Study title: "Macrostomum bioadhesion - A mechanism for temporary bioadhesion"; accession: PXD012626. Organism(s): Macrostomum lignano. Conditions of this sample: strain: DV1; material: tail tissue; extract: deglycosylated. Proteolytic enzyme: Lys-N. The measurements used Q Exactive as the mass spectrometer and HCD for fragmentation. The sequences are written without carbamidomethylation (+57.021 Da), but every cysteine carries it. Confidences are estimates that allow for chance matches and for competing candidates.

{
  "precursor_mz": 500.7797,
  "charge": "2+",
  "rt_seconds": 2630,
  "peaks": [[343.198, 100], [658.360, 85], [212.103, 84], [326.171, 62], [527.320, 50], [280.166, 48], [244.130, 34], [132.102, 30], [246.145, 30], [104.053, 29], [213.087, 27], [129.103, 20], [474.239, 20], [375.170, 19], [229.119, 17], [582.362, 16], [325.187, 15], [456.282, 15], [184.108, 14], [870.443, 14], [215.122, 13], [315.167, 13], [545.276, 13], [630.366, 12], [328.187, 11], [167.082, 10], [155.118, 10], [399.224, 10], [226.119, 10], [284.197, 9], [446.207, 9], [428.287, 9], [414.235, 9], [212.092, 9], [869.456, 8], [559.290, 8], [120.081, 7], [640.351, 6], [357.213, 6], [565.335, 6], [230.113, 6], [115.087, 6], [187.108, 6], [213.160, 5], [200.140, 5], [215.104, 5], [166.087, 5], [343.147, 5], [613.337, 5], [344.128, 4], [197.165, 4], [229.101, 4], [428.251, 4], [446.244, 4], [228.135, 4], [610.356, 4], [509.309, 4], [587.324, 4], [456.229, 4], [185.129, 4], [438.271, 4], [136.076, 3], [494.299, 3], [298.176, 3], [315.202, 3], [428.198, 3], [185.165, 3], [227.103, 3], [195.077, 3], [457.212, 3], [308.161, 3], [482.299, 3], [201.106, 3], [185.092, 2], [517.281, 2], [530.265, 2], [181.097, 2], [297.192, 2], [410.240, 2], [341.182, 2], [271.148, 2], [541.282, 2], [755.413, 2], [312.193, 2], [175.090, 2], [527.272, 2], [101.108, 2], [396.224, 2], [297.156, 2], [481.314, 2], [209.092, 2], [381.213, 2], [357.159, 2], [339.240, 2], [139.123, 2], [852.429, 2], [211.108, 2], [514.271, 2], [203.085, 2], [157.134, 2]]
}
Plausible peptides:
* KDVLAMPNL, 0.99
PTMs: none
Calculated mass: 999.5423 Da
Error: +2.5 ppm
Bonds covered: 7 of 8
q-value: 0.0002
Measured neutral mass: 999.545 Da
Fragment assignments: [(101.108, "a_1+"), (104.053, "immonium M"), (132.102, "y_1+"), (157.134, "int(LA-CO)"), (175.090, "int(AM-CO)"), (184.108, "int(PN-CO)"), (185.129, "int(LA)"), (185.165, "int(VL-CO)"), (187.108, "int(DV-CO)"), (201.106, "int(MP-CO)"), (203.085, "int(AM)"), (212.103, "int(PN)"), (213.160, "int(VL)"), (215.104, "int(DV)"), (226.119, "b_2-H2O+"), (227.103, "b_2-NH3+"), (228.135, "y_2-H2O+"), (229.101, "int(MP)"), (229.119, "y_2-NH3+"), (244.130, "b_2+"), (246.145, "y_2+"), (284.197, "int(VLA)"), (315.202, "a_3+"), (325.187, "b_3-H2O+"), (326.171, "b_3-NH3+"), (328.187, "int(DVL)"), (343.198, "b_3+"), (399.224, "int(DVLA)"), (428.287, "a_4+"), (438.271, "b_4-H2O+"), (456.229, "y_4-H2O+"), (456.282, "b_4+"), (457.212, "y_4-NH3+"), (474.239, "y_4+"), (509.309, "b_5-H2O+"), (527.320, "b_5+"), (545.276, "y_5+"), (630.366, "a_6+"), (640.351, "b_6-H2O+"), (658.360, "b_6+"), (755.413, "b_7+"), (852.429, "b_8-NH3+"), (869.456, "b_8+")]